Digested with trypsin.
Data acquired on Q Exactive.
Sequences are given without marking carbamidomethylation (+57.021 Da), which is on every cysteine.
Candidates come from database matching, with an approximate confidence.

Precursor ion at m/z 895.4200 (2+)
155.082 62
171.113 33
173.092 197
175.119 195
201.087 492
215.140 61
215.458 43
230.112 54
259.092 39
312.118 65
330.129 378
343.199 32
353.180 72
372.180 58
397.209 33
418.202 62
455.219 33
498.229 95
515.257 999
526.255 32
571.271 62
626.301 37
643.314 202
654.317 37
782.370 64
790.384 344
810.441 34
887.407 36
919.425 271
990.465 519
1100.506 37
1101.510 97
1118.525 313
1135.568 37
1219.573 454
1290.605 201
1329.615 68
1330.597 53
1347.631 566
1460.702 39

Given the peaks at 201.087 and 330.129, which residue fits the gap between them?
Peak-to-peak difference 129.042; matches glutamate (E), residue mass 129.043.

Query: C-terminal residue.
Arginine, i.e. R.

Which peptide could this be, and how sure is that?
AEELGATQAEFQPGGER, probability 0.99

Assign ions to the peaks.
int PG at 155.08; int LG at 171.11; a2 at 173.09; y1 at 175.12; b2 at 201.09; int TQ at 230.11; int EE at 259.09; b3-H2O at 312.12; b3 at 330.13; int LGAT at 343.20; y4 at 418.20; y5-NH3 at 498.23; y5 at 515.26; b6 at 571.27; y6 at 643.31; b7-H2O at 654.32; b8-H2O at 782.37; y7 at 790.38; y8 at 919.43; y9 at 990.47; y10-H2O at 1100.51; y10 at 1118.53; y11 at 1219.57; y12 at 1290.61; y13-H2O at 1329.62; y13-NH3 at 1330.60; y13 at 1347.63; y14 at 1460.70

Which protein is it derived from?
VOC domain-containing protein (FRAAL0674, Q0RSV6), residues 116 to 132.

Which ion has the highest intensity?
m/z 515.257 is labelled y5, which refers to the last 5 residues (PGGER), charge 1+.

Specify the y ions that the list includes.
y1, y4, y5, y6, y7, y8, y9, y10, y11, y12, y13 and y14.